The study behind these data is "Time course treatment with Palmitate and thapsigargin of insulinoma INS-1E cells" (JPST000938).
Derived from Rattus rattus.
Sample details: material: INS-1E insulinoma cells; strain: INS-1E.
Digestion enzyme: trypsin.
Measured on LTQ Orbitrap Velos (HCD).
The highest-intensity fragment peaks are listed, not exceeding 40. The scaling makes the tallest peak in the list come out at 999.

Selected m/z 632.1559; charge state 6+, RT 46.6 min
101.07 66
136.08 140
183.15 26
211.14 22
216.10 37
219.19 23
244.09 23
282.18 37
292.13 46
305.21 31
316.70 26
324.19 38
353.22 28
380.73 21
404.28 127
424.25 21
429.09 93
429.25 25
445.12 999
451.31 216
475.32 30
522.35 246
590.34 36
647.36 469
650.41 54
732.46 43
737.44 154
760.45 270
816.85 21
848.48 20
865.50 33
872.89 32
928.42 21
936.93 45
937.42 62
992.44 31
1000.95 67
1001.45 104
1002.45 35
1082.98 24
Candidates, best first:
  (+304.21)-VADGLPLAASM(+15.99)QEDEQSGRDLQQYQSQAK(+304.21), probability 0.90
Mods: an iTRAQ 8-plex tag on the N-terminus, oxidation on M11 and an iTRAQ 8-plex tag on K29; Elemental formula: C145[13C]14H259N45[15N]2O57S; Error: -0.7 ppm; Explained intensity: 57%; Bonds covered: 10 of 28; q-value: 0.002; Protein: Vesicle-trafficking protein SEC22b (Sec22b, Q4KM74); Precursor neutral mass: 3786.892 Da; Order not shown by the fragments: P6-Y24
Annotation: b4+ at 647.36 | b5+ at 760.45 | y2+ at 522.35 | y1+ at 451.31 | y4+ at 737.44 | imm(Y) at 136.08 | b1+ at 404.28 | imm(Q) at 101.07 | y3+ at 650.41 | internal QY at 292.13 | a5+ at 732.46 | internal QS at 216.10 | internal PLA at 282.18 | b3+ at 590.34 | y5+ at 865.50 | whole tag at 305.21 | b2+ at 475.32 | internal PLAA at 353.22 | internal LP-CO at 183.15 | internal ADG at 244.09 | internal LP at 211.14 | y5-H2O++ at 424.25 | y5-NH3+ at 848.48